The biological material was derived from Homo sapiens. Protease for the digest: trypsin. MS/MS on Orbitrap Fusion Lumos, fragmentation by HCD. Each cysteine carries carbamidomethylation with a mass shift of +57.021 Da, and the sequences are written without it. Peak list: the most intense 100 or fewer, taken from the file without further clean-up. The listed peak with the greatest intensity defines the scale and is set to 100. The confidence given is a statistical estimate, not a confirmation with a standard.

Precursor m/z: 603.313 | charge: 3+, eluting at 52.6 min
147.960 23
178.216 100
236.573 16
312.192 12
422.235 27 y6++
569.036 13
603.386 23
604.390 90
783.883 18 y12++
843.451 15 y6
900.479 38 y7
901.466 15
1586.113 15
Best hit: LKEENFFGPK[GG]EEVK 50%; or LKEENFFGPKEEVK[GG] 10%
The site of the modification is ambiguous.
Precursor neutral mass: 1806.917 Da